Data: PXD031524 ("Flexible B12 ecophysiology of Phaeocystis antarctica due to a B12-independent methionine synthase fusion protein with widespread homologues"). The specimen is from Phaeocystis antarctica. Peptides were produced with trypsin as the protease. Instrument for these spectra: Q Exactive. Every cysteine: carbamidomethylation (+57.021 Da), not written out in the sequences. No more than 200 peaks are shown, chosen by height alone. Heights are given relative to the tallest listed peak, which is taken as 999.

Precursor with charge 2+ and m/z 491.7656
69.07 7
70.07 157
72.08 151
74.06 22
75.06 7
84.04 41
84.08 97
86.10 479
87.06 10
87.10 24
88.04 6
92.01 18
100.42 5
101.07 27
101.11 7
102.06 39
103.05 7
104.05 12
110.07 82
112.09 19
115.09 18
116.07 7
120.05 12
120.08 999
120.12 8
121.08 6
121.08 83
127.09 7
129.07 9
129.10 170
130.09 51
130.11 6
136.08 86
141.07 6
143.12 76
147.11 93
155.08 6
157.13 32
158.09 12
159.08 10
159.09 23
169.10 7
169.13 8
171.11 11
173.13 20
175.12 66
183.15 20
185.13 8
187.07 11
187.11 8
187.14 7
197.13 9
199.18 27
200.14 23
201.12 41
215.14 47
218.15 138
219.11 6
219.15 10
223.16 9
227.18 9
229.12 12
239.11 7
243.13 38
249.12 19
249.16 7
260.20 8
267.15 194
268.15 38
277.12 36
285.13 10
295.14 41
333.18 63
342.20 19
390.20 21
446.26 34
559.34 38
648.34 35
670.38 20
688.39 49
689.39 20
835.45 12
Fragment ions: 84.04 imm(E-H2O); 84.08 imm(K-NH3); 86.10 imm(L/I); 87.10 imm(L/I) M+1; 88.04 imm(D); 101.11 imm(K); 102.06 imm(E); 120.08 imm(F); 121.08 imm(F) M+1; 129.10 y1-H2O+; 130.09 y1-NH3+; 130.11 y1-H2O+ M+1; 147.11 y1+; 159.08 int. DA-CO; 187.07 int. DA; 199.18 int. LI-CO; 200.14 y2-H2O+; 201.12 y2-NH3+; 215.14 int. EL-CO; 218.15 y2+; 219.15 y2+ M+1; 227.18 int. LI; 229.12 int. ID; 243.13 int. EL; 249.12 int. FE-CO; 267.15 a2+; 268.15 a2+ M+1; 277.12 int. FE; 295.14 b2+; 333.18 y3+; 342.20 int. LID; 390.20 int. FEL; 446.26 y4+; 559.34 y5+; 670.38 y6-H2O+; 688.39 y6+; 689.39 y6+ M+1; 835.45 y7+
Ranked matches: {"FFELIDAK": 0.99}
Formula: C48H71N9O13
Theoretical neutral mass: 981.5171 Da
Intensity explained: 74%
Cleavages seen: 7 of 7
From protein: Peptidyl-prolyl cis-trans isomerase (PANT1444_LOCUS13566, A0A7S0EV15)